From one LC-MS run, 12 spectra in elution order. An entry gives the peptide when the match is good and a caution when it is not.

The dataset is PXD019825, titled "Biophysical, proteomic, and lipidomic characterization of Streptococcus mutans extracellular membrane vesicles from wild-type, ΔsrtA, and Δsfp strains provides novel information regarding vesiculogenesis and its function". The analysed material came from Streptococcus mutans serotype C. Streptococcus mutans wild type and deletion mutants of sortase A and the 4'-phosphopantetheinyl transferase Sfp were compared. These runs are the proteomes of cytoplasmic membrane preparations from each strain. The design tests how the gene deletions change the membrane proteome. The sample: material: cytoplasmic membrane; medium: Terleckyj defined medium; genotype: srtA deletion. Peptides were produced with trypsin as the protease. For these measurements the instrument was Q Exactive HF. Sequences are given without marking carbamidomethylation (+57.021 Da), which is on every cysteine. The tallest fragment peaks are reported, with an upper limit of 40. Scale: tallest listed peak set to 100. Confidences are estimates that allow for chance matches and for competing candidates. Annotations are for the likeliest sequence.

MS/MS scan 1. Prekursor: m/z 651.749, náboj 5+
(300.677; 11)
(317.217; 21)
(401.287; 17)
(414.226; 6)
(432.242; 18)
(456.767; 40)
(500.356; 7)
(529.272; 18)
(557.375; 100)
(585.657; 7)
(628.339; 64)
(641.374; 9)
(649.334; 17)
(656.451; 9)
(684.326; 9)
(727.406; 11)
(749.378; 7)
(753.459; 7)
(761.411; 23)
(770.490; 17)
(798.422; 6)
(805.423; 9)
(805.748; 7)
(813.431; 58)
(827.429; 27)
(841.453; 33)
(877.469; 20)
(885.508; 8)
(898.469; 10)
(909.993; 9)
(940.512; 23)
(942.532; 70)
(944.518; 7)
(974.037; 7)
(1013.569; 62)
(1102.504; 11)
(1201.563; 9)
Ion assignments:
m/z 317.22: y3 +GIK
m/z 432.24: y4 +N[+0.9840]
m/z 761.41: y21^3+
m/z 529.27: b5
m/z 628.34: b6 +V
m/z 727.41: b7 +V
m/z 841.45: b8 +N
Proposed peptide: ASDRVVVNMGAAHKNQAYRPLLLTTDN[+0.9840]GIK isolated at M+1
Conf.: good, 90%
Formula: C140H233N43O44S; Neutral mass: 3253.709 Da (M+1 peak); Residues whose order the peaks leave open: A1-V5, G10-D26, G28-K30

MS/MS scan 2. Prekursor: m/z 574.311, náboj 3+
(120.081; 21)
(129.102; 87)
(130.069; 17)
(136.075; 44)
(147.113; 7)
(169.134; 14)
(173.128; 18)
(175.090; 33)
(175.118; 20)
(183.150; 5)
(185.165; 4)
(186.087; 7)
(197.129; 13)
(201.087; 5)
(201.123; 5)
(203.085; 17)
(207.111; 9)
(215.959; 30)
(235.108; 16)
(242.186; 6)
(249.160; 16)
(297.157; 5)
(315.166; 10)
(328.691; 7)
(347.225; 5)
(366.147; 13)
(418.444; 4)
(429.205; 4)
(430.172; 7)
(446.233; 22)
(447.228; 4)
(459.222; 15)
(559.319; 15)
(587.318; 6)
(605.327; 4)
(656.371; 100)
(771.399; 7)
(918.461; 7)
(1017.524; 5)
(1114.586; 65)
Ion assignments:
m/z 175.12: y1 +R
m/z 446.23: y3 +QE[+14.0157]
m/z 559.32: y4 +I
m/z 656.37: y5 +P
m/z 328.69: y5^2+
m/z 771.40: y6 +D
m/z 918.46: y7 +F
m/z 1017.52: y8 +V
m/z 1114.59: y9 +P
m/z 203.09: b2 +MA
m/z 366.15: b3 +Y
m/z 429.21: y3-17
m/z 175.09: a2
m/z 169.13: internal PV-28
m/z 197.13: internal PV
m/z 207.11: internal AY-28
m/z 235.11: internal AY
m/z 242.19: internal LK
m/z 459.22: internal PVFD
m/z 120.08: F immonium
m/z 136.08: Y immonium
Proposed peptide: MAYLKPVFDPIQE[+14.0157]R
Conf.: good, 90%
Formula: C80H125N19O21S; Neutral mass: 1719.911 Da; Residues whose order the peaks leave open: M1-A2, L4-K5, Q12-E13

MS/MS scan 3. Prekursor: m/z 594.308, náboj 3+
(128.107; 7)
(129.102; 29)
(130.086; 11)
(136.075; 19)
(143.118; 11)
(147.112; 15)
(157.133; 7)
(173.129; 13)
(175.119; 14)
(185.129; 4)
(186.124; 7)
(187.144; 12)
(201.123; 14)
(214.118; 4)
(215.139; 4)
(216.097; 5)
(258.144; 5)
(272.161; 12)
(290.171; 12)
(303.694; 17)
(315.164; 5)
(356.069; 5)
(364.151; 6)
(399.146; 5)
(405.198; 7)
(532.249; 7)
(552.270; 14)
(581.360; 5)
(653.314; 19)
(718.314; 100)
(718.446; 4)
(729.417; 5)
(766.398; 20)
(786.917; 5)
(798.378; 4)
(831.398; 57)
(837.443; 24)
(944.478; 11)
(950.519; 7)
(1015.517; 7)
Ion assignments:
m/z 147.11: y1 +K
m/z 290.17: y2 +E[+14.0157]
m/z 405.20: y3 +D
m/z 552.27: y4 +F
m/z 653.31: y5 +T
m/z 766.40: y6 +L
m/z 837.44: y7 +A
m/z 950.52: y8 +L
m/z 532.25: b4
m/z 718.31: b6 +AD
m/z 831.40: b7 +I
m/z 944.48: b8 +L
m/z 1015.52: b9 +A
m/z 129.10: y1-18
m/z 130.09: y1-17
m/z 272.16: y2-18
m/z 157.13: internal LA-28
m/z 185.13: internal LA
m/z 187.14: internal LT-28
m/z 215.14: internal LT
m/z 364.15: internal TFD
m/z 136.08: Y immonium
Proposed peptide: YRPDADILALTFDE[+14.0157]K
Conf.: good, 90%
Formula: C81H125N19O26; Neutral mass: 1779.902 Da; Residues whose order the peaks leave open: Y1-D4, A5-D6

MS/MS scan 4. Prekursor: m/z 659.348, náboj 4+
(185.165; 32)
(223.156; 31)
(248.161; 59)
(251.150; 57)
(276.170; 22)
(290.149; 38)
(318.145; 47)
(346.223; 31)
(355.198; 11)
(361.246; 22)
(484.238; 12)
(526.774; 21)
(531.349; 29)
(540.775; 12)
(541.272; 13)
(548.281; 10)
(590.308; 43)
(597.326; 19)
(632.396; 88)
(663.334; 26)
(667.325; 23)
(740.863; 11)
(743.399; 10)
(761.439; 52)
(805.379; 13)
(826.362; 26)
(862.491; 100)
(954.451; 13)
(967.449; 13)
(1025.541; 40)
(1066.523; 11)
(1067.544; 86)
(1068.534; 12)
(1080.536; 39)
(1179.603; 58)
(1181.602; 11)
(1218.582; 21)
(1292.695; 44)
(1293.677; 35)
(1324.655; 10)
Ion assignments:
m/z 248.16: y2 +TK
m/z 361.25: y3 +I
m/z 531.35: y5 +GL
m/z 632.40: y6 +T
m/z 761.44: y7 +E
m/z 862.49: y8 +T
m/z 1025.54: y9 +Y
m/z 276.17: b2 +FK
m/z 967.45: b8
m/z 484.24: b8^2+
m/z 1080.54: b9 +I
m/z 540.78: b9^2+
m/z 1179.60: b10 +V
m/z 590.31: b10^2+
m/z 1292.70: b11 +I
m/z 1324.66: y12-18
m/z 663.33: y12-17^2+
m/z 318.15: internal PGY
m/z 541.27: b9^2+ iso1
Proposed peptide: FKN[+0.9840]KDFDAIVIPGYYTETGLITK
Conf.: good, 90%
Formula: C124H188N26O37; Neutral mass: 2633.363 Da; Residues whose order the peaks leave open: F1-K2, N3-A8, P12-Y14, G19-L20, T22-K23

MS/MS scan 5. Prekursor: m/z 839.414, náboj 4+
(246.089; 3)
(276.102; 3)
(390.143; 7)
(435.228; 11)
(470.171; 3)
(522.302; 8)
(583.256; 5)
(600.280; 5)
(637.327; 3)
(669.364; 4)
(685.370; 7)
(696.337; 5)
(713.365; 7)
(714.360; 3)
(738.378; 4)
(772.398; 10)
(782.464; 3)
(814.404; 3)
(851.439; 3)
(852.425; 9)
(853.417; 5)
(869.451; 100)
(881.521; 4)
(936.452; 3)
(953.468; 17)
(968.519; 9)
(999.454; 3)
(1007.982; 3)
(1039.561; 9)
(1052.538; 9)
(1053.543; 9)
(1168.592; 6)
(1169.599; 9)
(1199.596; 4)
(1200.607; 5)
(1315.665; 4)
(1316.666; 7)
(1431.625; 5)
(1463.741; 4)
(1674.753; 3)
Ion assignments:
m/z 522.30: y4
m/z 685.37: y5 +Y
m/z 772.40: y6 +S
m/z 869.45: y7 +P
m/z 435.23: y7^2+
m/z 968.52: y8 +V
m/z 1039.56: y9 +A
m/z 276.10: b3 +SGM
m/z 390.14: b4 +N
m/z 600.28: b6 +PL
m/z 713.37: b7 +I
m/z 814.40: b8 +T
m/z 1007.98: b19^2+
m/z 851.44: y7-18
m/z 852.43: y7-17
m/z 470.17: b5-17
m/z 583.26: b6-17
m/z 696.34: b7-17
m/z 999.45: b10-17
m/z 246.09: internal MN
Proposed peptide: SGMNPLITN[+0.9840]SLVNRTDDNAETAAVPSYSFIR
Conf.: speculative, 30%
Lower-ranked matches: SGMNPLITNSLVN[+0.9840]RTDDNAETAAVPSYSFIR - speculative, 20%; SGMNPLITNSLVNRTDDN[+0.9840]AETAAVPSYSFIR - speculative, 20%; SGMNPLITNSLVNRTDDNAETAAVPSYSFIR isolated at M+1 - speculative, 10%; another sequence or form - speculative, 20%
Neutral mass: 3353.627 Da

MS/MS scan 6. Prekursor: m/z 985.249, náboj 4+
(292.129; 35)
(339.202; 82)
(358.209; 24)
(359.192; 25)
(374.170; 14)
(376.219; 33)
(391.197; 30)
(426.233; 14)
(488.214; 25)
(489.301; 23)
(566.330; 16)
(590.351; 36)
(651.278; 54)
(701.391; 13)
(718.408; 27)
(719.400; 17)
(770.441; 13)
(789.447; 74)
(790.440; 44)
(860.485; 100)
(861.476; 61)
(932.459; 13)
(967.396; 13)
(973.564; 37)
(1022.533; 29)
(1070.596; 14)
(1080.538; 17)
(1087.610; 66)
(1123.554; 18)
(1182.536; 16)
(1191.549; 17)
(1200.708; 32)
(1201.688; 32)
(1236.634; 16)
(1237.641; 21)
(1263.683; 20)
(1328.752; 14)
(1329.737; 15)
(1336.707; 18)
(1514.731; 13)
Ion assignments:
m/z 376.22: y3 +QTK
m/z 489.30: y4 +I
m/z 590.35: y5 +T
m/z 718.41: y6 +Q
m/z 789.45: y7 +A
m/z 860.49: y8 +A
m/z 973.56: y9 +L
m/z 1087.61: y10 +N
m/z 1329.74: y12 +Q[+0.9840]L
m/z 770.44: y14^2+ +PL
m/z 292.13: b2 +QY
m/z 391.20: b3 +V
m/z 358.21: y3-18
m/z 359.19: y3-17
m/z 374.17: b3-17
m/z 488.21: b4-17
m/z 651.28: b5-17
m/z 967.40: b8-17
m/z 1514.73: b13-18
m/z 1191.55: b21-17^2+
Proposed peptide: QYVNYMNAQLGIHQTYNTATSPLQ[+0.9840]LNLAAQTIQTK
Conf.: tentative, 40%
Lower-ranked matches: QYVNYMNAQLGIHQTYN[+0.9840]TATSPLQLNLAAQTIQTK - speculative, 10%; QYVNYMN[+0.9840]AQLGIHQTYNTATSPLQLNLAAQTIQTK - speculative, 5%; QYVNYMNAQLGIHQTYNTATSPLQLNLAAQTIQTK isolated at M+1 - speculative, 5%; another sequence or form - tentative, 40%
Neutral mass: 3936.967 Da

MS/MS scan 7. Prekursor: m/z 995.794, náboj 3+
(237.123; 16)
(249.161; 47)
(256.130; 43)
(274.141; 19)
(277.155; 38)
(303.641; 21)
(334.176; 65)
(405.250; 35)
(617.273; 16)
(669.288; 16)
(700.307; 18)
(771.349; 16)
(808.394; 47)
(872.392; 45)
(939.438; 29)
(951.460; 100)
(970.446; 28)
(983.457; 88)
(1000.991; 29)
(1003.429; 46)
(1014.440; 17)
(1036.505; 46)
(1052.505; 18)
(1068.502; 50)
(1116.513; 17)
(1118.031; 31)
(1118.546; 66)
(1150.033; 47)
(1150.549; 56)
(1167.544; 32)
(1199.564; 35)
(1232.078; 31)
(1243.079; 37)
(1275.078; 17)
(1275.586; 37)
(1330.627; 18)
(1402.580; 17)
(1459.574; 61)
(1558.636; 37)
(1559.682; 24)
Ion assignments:
m/z 700.31: y5
m/z 771.35: y6 +A
m/z 872.39: y7 +T
m/z 1003.43: y8 +M
m/z 1116.51: y9 +L
m/z 1330.63: y11 +TL
m/z 983.46: y18^2+
m/z 1068.50: y20^2+ +AV
m/z 1150.03: y21^2+ +Y
m/z 1275.08: y23^2+ +SY
m/z 274.14: b3 +TAT
m/z 808.39: y7-64
m/z 939.44: y8-64
m/z 1036.51: y20-64^2+
m/z 1118.03: y21-64^2+
m/z 1243.08: y23-64^2+
m/z 256.13: b3-18
m/z 669.29: b6-18
m/z 334.18: internal YAV
m/z 1275.59: y23^2+ iso1
Proposed peptide: TATYSYYAVPVAGSSDTLLMTAYM[+15.9949]TNR plus a sodium ion in place of a proton (+21.982 Da), site not determined
Conf.: tentative, 40%
Lower-ranked matches: another sequence or form - tentative, 60%
Neutral mass: 2984.360 Da

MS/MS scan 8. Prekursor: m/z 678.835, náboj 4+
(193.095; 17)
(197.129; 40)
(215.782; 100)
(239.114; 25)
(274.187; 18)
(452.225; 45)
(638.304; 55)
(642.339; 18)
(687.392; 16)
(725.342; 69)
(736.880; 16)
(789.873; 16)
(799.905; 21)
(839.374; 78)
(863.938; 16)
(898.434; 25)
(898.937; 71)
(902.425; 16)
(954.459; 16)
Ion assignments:
m/z 452.23: y3 +NYR
m/z 638.30: y4 +W
m/z 725.34: y5 +S
m/z 839.37: y6 +N
m/z 642.34: b6
Proposed peptide: KGLDIDKIMMHLSDQFNSWNYR isolated at M+1
Conf.: tentative, 60%
Lower-ranked matches: another sequence or form - tentative, 40%
Neutral mass: 2711.311 Da (M+1 peak)

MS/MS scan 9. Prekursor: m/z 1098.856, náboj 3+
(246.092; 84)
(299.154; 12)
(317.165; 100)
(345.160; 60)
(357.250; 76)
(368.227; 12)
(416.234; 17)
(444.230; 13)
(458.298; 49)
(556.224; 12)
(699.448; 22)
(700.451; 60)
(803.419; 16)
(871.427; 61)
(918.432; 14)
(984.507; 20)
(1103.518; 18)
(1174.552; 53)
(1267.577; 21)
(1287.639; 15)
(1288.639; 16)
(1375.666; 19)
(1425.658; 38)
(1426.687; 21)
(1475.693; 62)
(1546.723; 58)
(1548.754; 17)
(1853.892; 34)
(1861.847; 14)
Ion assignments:
m/z 357.25: y3 +PLK
m/z 458.30: y4 +T
m/z 803.42: y7 +ETD
m/z 918.43: y8 +D
m/z 1103.52: y10 +NA
m/z 1174.55: y11 +A
m/z 1287.64: y12 +L
m/z 1475.69: y14 +GM
m/z 1546.72: y15 +A
m/z 1853.89: y18 +GHI
m/z 1267.58: y24^2+
m/z 1425.66: y27^2+ +TNT
m/z 246.09: b3 +GMG
m/z 345.16: b4 +V
m/z 444.23: b5 +V
m/z 317.17: a4
m/z 416.23: a5
m/z 1288.64: y12 iso1
Proposed peptide: GMGVVTNTGMYTEVGHIAGMLANADETDTPLK isolated at M+1
Conf.: good, 90%
Formula: C139H225N37O49S3; Neutral mass: 3293.546 Da (M+1 peak); Residues whose order the peaks leave open: G1-G3, T6-T8, G9-V14, G15-I17, G19-M20, N23-A24, E26-D28, P30-K32

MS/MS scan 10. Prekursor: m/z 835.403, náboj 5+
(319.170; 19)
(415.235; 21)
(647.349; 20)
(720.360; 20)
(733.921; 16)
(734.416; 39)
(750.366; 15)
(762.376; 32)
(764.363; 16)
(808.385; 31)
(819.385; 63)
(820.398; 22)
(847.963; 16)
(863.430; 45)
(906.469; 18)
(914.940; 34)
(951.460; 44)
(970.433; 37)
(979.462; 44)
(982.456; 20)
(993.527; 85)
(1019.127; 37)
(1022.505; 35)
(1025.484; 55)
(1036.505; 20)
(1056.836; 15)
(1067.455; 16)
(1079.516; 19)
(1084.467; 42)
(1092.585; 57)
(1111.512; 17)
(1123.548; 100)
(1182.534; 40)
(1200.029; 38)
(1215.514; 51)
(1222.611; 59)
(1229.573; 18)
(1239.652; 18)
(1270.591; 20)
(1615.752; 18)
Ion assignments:
m/z 951.46: y7
m/z 1022.51: y8 +A
m/z 1123.55: y9 +T
m/z 1222.61: y10 +V
m/z 750.37: y12^2+ +NY
m/z 914.94: y15^2+ +TID
m/z 979.46: y16^2+ +E
m/z 1079.52: y18^2+ +SL
m/z 1270.59: b22-18^2+
Proposed peptide: LNNDYTPHNQIVNFENTSLETIDNYVTADSWYRPK isolated at M+1
Conf.: fair, 65%
Lower-ranked matches: LN[+0.9840]NDYTPHNQIVNFENTSLETIDNYVTADSWYRPK - speculative, 5%; LNNDYTPHNQIVN[+0.9840]FENTSLETIDNYVTADSWYRPK - speculative, 5%; another sequence or form - speculative, 25%
The 1 Da shift has two readings: isotope or deamidation.
Neutral mass: 4171.979 Da (M+1 peak)

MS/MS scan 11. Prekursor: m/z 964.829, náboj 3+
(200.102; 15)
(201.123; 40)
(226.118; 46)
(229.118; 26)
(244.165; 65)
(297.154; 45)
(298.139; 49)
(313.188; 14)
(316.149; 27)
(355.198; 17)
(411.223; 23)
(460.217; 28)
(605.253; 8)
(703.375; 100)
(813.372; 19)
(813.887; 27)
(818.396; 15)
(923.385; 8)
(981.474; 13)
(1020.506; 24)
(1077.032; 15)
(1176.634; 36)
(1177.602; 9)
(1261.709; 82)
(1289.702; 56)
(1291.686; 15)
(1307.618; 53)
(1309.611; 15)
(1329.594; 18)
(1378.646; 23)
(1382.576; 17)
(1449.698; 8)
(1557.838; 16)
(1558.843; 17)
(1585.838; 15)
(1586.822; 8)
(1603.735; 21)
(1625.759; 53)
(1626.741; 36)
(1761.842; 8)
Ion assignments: nothing assigned
Proposed peptide: none found
Neutral mass: 2891.465 Da

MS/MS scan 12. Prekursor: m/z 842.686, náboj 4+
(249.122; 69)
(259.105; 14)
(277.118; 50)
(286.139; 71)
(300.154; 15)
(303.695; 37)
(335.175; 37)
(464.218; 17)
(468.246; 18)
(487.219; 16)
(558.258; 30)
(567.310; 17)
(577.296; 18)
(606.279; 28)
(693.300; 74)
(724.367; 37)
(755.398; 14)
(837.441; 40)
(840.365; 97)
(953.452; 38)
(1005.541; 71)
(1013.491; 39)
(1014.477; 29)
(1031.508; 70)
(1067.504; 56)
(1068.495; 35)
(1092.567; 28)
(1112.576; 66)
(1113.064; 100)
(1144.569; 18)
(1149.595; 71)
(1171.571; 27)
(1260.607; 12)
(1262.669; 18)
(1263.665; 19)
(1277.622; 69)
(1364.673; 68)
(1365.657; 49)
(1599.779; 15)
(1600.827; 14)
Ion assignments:
m/z 335.18: y3 +GMK
m/z 464.22: y4 +E
m/z 577.30: y5 +L
m/z 724.37: y6 +F
m/z 837.44: y7 +L
m/z 1005.54: y9 +PA
m/z 1092.57: y10 +S
m/z 1149.60: y11 +G
m/z 1262.67: y12 +I
m/z 1599.78: y15 +D[+21.9819]TV
m/z 1112.58: y21^2+
m/z 277.12: b2 +EF
m/z 1031.51: b9
m/z 953.45: b17^2+
m/z 259.11: b2-18
m/z 487.22: b4-18
m/z 558.26: b5-18
m/z 1013.49: b9-18
m/z 1014.48: b9-17
m/z 249.12: a2
m/z 286.14: internal DAV
m/z 300.15: internal IDA
m/z 1263.67: y12 iso1
Proposed peptide: EFIDAVKNNIPSNNLVDTVIGSPALFLEGMK, carrying a sodium ion in place of a proton (+21.982 Da) at an undetermined site
Conf.: tentative, 40%
Lower-ranked matches: another sequence or form - tentative, 60%
Neutral mass: 3366.715 Da